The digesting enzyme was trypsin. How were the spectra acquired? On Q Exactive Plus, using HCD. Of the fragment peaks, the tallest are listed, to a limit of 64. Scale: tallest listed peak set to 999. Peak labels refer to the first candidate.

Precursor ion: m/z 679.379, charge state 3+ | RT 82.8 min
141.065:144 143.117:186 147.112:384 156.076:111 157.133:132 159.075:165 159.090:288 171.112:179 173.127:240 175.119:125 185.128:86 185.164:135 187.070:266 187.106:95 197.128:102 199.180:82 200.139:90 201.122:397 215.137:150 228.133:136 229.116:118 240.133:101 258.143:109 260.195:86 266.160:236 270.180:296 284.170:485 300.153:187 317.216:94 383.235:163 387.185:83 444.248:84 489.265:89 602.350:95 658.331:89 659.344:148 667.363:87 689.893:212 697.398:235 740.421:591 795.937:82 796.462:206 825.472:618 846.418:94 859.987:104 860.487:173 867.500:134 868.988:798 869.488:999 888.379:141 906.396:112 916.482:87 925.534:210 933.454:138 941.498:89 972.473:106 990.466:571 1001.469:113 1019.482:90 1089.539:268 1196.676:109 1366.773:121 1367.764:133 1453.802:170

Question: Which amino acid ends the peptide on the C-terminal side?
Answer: Lysine (K)

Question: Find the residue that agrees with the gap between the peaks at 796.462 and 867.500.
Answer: Gap of 71.038 observed, consistent with residue mass 71.037 for alanine (A).

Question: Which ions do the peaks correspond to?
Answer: 147.112 y1+, 284.170 y2+, 383.235 y3+, 697.398 y6+, 796.462 y7+, 867.500 y8+, 689.893 y13++, 740.421 y14++, 825.472 y16++, 868.988 y17++, 925.534 y18++, 187.070 b2+, 300.153 b3+, 387.185 b4+, 658.331 b7+, 266.160 y2-H2O+, 859.987 y17-H2O++, 159.075 a2+, 143.117 internal GI-CO, 157.133 internal LA-CO, 171.112 internal GI, 173.127 internal LS-CO, 185.128 internal LA, 187.106 internal VS, 197.128 internal IT-H2O, 200.139 internal NL-CO, 201.122 internal LS, 215.137 internal IT, 228.133 internal NL, 229.116 internal DL, 240.133 internal LSG-H2O, 258.143 internal LSG, 860.487 y17-H2O++ M+1, 869.488 y17++ M+1

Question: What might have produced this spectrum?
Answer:
1) ADLSGITGARNLAVSQVVHK, firm, 99%

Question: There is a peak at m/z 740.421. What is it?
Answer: The m/z 740.421 peak is y14++, meaning the last 14 residues (TGARNLAVSQVVHK), charge 2+.

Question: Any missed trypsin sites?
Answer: Uncut after R10; total 1.

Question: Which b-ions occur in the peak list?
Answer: b2, b3, b4 and b7.

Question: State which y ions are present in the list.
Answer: y1, y2, y3, y6, y7, y8, y13, y14, y16, y17 and y18.